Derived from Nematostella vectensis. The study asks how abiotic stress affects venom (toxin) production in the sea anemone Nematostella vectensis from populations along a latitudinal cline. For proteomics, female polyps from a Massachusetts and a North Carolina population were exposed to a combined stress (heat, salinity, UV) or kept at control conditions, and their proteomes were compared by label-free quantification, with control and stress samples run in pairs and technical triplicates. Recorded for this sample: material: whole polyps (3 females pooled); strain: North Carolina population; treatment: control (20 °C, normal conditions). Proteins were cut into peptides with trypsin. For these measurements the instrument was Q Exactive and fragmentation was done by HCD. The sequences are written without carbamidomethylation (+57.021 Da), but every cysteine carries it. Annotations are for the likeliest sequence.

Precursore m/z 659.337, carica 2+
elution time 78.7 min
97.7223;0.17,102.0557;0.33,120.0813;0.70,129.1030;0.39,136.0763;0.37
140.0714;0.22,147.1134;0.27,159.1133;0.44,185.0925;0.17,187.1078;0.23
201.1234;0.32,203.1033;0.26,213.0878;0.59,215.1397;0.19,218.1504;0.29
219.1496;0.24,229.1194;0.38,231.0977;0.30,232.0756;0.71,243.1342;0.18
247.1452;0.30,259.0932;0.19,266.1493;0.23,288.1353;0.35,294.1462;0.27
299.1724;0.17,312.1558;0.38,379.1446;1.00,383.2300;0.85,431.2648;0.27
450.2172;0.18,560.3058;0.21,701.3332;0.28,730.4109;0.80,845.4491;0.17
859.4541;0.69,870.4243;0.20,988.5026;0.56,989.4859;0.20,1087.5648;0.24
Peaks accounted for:
ion	m/z
y1	147.11
y2	218.15
y4	431.26
y5	560.31
y7	730.41
y8	859.45
y9	988.50
y10	1087.56
b2	231.10
y1-H2O	129.10
y2-NH3	201.12
b2-H2O	213.09
b3-H2O	312.16
a1	102.06
a2	203.10
Proposed peptide: ETVEEGLENVAK - very high
PTMs: none
Chemical formula: C55H92N14O23
Calculated monoisotopic mass: 1316.6460 Da
Explained intensity: 41%
Source protein: 15-oxoprostaglandin 13-reductase (NEMVEDRAFT_v1g165928, A7S3A7)
Measured neutral mass: 1316.659 Da